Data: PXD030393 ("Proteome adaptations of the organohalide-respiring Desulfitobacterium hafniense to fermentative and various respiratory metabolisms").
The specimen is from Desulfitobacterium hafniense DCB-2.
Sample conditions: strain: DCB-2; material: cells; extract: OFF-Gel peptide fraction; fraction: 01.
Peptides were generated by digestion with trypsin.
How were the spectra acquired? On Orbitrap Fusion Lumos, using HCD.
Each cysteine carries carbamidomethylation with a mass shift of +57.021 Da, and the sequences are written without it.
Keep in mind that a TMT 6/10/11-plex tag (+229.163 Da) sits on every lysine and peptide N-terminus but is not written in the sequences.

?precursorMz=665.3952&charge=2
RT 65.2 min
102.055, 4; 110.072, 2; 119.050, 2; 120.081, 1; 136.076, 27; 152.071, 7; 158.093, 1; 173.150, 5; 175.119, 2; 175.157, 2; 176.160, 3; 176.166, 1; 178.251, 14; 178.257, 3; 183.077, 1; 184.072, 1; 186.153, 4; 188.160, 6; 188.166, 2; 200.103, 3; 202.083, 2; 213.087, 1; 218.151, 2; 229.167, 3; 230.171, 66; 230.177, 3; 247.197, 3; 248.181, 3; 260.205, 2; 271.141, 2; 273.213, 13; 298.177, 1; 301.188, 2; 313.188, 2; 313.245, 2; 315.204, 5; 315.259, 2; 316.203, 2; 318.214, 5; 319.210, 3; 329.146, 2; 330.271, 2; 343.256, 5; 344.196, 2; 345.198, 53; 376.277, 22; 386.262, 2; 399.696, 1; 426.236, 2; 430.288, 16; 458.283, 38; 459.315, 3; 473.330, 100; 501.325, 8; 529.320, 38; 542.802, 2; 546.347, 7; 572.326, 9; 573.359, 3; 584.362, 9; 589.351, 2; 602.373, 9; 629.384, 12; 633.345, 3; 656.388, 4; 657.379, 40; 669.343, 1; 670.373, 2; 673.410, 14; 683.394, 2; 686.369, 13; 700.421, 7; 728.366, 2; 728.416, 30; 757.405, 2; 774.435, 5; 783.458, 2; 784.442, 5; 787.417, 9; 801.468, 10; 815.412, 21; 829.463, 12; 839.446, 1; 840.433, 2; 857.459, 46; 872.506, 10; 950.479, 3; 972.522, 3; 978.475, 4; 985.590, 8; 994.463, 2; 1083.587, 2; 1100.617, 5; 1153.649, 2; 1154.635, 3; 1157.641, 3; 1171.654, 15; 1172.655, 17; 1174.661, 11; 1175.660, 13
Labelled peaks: y(2) = 473.33; intact tag = 230.17; b(1) = 345.20; b(6) = 857.46; b(4) = 657.38; b(2) = 458.28; b(3) = 529.32; b(5) = 728.42; y(1) = 376.28; a(2) = 430.29; y(4) = 673.41; a(4) = 629.38; a(6) = 829.46; y(6) = 872.51; y(5) = 801.47; y(3) = 602.37; y(3)-H2O = 584.36; y(7) = 985.59; a(3) = 501.33; a(5) = 700.42; y(5)-NH3 = 784.44; prec-H2O²⁺ = 656.39; imm. E = 102.06; int. AQ = 200.10; int. QAE = 329.15; int. LAQ = 313.19; b(6)-NH3 = 840.43; y(5)-H2O = 783.46; int. AQA = 271.14; b(6)-H2O = 839.45
Possible identities:
  N(deam)LAQAEPK	99%
Chemical formula: C53[13C]8H102N12[15N]2O18
Calculated monoisotopic mass: 1328.7706 Da
Mass error: +4.0 ppm
Explained intensity: 64%
Bonds covered: 7 of 7
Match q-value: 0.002
Protein match: Pyruvate:ferredoxin oxidoreductase (Dhaf_0054, B8FY18)
Organism: Desulfitobacterium hafniense
Precursor neutral mass: 1328.776 Da
Order not fixed by the main ion series: none